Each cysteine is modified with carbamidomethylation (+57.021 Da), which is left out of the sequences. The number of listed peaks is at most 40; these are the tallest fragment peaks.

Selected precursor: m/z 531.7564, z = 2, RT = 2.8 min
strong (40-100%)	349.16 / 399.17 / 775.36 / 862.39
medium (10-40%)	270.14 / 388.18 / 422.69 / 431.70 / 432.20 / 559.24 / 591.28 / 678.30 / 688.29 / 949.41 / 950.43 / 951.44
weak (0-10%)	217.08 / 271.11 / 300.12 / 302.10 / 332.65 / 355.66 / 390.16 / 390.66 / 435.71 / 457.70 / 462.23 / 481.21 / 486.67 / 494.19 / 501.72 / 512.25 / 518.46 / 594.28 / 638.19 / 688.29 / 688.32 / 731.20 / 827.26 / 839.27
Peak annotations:
y4: 462.23
y5 +E: 591.28
y6 +S: 678.30
y7 +P: 775.36
y7^2+: 388.18
y8 +S: 862.39
y8^2+: 431.70
y9 +S: 949.41
y8-H2O^2+: 422.69
b3-H2O: 270.14
int. SE: 217.08
Sequence: LSSPSEAESR (0.99)
Modifications: none | Elemental formula: C42H71N13O19 | Calculated mass: 1061.4989 Da | Precursor mass error: -0.6 ppm | Matched intensity: 48% | Cleavages seen: 6 of 9 | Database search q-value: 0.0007 | Source protein: PpiC-type peptidyl-prolyl cis-trans isomerase (Cthe_0555, A3DCW2) | Species: Acetivibrio thermocellus | Neutral mass: 1061.498 Da | Order taken from the database: A7-R10

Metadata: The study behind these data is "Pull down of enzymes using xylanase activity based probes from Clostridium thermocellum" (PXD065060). Sample origin: Acetivibrio thermocellus DSM 2360. Sample details: strain: DSM 2360; material: secretome; medium: MTC medium with cellobiose. Proteolytic enzyme: trypsin. The instrument was timsTOF HT.